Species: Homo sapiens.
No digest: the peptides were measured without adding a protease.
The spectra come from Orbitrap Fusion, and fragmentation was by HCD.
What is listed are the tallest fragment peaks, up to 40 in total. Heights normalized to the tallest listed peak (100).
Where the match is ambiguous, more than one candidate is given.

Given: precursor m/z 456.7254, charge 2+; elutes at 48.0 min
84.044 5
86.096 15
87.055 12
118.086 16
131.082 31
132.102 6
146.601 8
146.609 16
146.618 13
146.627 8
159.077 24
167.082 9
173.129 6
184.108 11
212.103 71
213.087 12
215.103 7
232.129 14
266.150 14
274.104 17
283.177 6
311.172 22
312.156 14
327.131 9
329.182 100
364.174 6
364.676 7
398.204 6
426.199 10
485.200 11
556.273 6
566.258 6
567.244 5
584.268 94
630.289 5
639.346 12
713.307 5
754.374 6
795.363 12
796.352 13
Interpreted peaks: y3+ at 329.18, b6+ at 584.27, int PN at 212.10, a2+ at 131.08, b2+ at 159.08, y3-H2O+ at 311.17, b3+ at 274.10, y1+ at 118.09, y2+ at 232.13, y3-NH3+ at 312.16, Imm-N at 87.06, int DP at 213.09, b8+ at 795.36, y6+ at 639.35, b5+ at 485.20, int PN-CO at 184.11, int DPNV at 426.20, int DPN at 327.13, y2-NH3+ at 215.10, b6-H2O+ at 566.26, a6+ at 556.27, y7+ at 754.37, b6-NH3+ at 567.24
Top candidate: SADPNVPNV
Estimated confidence: confident, 99%
Could also be: n/a
PTMs: none; Theoretical neutral mass: 911.4349 Da; Error: +1.5 ppm; Intensity explained: 78%; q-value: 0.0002; From protein: Rho GDP-dissociation inhibitor 1 (ARHGDIA, P52565); Position in protein: 62-70; Taxon: Homo sapiens